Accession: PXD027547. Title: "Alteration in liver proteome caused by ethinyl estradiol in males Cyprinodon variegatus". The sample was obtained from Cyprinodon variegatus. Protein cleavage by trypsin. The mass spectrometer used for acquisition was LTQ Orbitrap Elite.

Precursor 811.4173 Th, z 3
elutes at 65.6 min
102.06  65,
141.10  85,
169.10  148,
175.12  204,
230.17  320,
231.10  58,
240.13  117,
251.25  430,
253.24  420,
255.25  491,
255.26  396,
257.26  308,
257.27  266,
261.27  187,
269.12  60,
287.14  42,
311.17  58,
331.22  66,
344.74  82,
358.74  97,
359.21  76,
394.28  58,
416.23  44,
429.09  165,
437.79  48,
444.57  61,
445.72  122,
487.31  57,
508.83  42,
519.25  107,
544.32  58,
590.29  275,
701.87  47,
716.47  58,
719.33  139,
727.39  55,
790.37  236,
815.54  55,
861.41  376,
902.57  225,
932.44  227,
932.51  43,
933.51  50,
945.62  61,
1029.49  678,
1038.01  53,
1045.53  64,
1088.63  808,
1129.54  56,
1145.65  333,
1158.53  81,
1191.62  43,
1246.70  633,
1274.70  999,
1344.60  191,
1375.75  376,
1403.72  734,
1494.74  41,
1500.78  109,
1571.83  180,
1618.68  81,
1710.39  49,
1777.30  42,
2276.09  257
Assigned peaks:
175.12,y(1) +R
519.25,y(5)
590.29,y(6) +A
719.33,y(7) +E
790.37,y(8) +A
861.41,y(9) +A
932.44,y(10) +A
1029.49,y(11) +P
1158.53,y(12) +E
1344.60,y(14) +GE
359.21,b(1) +(+229.16)-E
716.47,b(2) +K(+229.16)
358.74,b(2)^2
815.54,b(3) +V
902.57,b(4) +S
487.31,b(5)^2 +A
1088.63,b(6) +D
1145.65,b(7) +G
1274.70,b(8) +E
1403.72,b(9) +E
1500.78,b(10) +P
1571.83,b(11) +A
287.14,y(2)-NH3
331.22,a(1)
1246.70,a(8)
1375.75,a(9)
141.10,internal PA-CO
169.10,internal PA
231.10,internal TE
240.13,internal PAA
311.17,internal PAAA
102.06,E immonium
230.17,intact tag
Possible sequences: {"(+229.16)-EK(+229.16)VSADGEEPAAAEAGGTER": 0.99}
Modified residues: a TMT 6/10/11-plex tag on the N-terminus and a TMT 6/10/11-plex tag on K2 | Monoisotopic mass: 2431.2233 Da | Error: +2.8 ppm | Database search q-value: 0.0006 | From protein: H/ACA ribonucleoprotein complex subunit 2 (A0A3Q2DRT6) | Position in protein: 7-26 | Species: Cyprinodon variegatus | Precursor neutral mass: 2431.230 Da | Order not fixed by the main ion series: G16-E19